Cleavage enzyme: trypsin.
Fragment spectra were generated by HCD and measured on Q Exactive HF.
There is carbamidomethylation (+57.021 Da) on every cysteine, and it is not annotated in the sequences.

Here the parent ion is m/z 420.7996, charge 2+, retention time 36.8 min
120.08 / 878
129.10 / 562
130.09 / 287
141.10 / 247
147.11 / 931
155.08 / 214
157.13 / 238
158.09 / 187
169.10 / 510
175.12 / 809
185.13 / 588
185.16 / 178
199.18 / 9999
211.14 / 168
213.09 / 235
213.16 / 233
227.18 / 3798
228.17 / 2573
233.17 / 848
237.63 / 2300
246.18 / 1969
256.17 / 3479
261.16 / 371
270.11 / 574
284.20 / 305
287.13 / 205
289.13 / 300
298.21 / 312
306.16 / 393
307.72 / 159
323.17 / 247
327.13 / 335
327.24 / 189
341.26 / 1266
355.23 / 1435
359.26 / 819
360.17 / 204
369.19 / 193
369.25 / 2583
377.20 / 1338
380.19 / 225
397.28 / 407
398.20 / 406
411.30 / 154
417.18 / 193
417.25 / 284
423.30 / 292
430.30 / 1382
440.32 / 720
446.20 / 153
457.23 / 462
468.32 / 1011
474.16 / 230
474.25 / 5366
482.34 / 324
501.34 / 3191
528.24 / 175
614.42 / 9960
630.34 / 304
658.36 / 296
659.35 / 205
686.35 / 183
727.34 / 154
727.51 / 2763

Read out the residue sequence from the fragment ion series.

The precursor m/z of 420.7996 at charge 2+ translates to a neutral mass of 839.585 Da.

For the y series, read from the C-terminus and start from water plus a proton (19.018):
y1 147.11: +128.09 = K
y2 246.18: +99.07 = V
y3 359.26: +113.08 = L/I
y4 430.30: +71.04 = A
y5 501.34: +71.04 = A
y6 614.42: +113.08 = L/I
y7 727.51: +113.09 = L/I
The last y ion falls 113.08 short of MH+, which corresponds to L/I

b ions: N-terminus first, starting mass one proton (1.007):
b2 227.18: +226.17 = possibly L/I + L/I
b4 411.30: +184.12 = a gap consistent with A + L/I
b5 482.34: +71.04 = A
The gap from the last b ion to the whole peptide (MH+, less water) is 340.24, which corresponds to a stretch of undetermined residues

For the matched peptide, LLLAALVK, the calculated mass is 839.584 Da. Note that the steps do not separate L from I.

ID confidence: very high
Marked peaks:
129.10 y1-H2O
130.09 y1-NH3
147.11 y1
157.13 internal LA-CO
185.13 internal LA
185.16 internal LV-CO
199.18 a2
213.16 internal LV
227.18 b2
228.17 y2-H2O
246.18 y2
256.17 internal LAA
284.20 internal ALV
298.21 internal LLA
307.72 y6^2
341.26 y3-H2O
355.23 internal AALV
359.26 y3
369.25 internal LLAA
411.30 b4
430.30 y4
482.34 b5
501.34 y5
614.42 y6
727.51 y7